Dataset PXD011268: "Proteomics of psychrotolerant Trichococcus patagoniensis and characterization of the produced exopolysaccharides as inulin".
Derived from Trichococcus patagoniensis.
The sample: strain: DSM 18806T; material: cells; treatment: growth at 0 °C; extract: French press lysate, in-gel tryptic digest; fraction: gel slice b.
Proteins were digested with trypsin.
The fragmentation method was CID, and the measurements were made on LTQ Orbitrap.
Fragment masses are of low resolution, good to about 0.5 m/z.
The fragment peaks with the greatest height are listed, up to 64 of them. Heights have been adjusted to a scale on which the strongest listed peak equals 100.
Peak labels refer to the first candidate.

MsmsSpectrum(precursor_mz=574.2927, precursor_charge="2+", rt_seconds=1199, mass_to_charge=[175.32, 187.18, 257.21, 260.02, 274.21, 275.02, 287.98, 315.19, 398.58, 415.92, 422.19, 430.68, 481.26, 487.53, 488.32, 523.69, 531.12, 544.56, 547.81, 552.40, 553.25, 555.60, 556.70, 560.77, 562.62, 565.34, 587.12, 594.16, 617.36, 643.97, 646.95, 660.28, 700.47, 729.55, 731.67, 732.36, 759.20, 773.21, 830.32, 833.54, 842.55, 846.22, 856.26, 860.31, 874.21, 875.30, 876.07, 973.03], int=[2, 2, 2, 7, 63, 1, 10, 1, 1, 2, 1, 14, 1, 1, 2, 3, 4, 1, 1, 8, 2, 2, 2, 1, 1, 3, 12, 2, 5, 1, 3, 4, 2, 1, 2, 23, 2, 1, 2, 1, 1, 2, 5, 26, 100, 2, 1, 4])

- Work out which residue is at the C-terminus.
  It is arginine (R).

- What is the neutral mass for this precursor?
  In daltons, 1146.571, from (m/z − 1.00728) × 2.

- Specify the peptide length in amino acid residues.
  Residues: 9.

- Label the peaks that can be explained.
  274.21 -> y(2), 488.32 -> y(4), 617.36 -> y(5), 732.36 -> y(6), 860.31 -> y(7), 430.68 -> y(7)^2, 523.69 -> y(8)^2, 287.98 -> b(2), 531.12 -> b(4), 660.28 -> b(5), 874.21 -> b(7), 856.26 -> b(7)-18, 260.02 -> a(2), 565.34 -> prec-18^2, 875.30 -> b(7) isotope

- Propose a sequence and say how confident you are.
  TWKDEVDVR
Conf.: near certain

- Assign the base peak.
  m/z 874.21 is identified as b(7), representing the first 7 residues (TWKDEVD), charge 1+.

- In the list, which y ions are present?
  y2, y4, y5, y6, y7 and y8.

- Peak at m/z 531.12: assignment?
  That's b(4) at m/z 531.12, in other words the first 4 residues (TWKD), charge 1+.

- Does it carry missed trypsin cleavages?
  Cleavage was missed after K3, for a total of 1.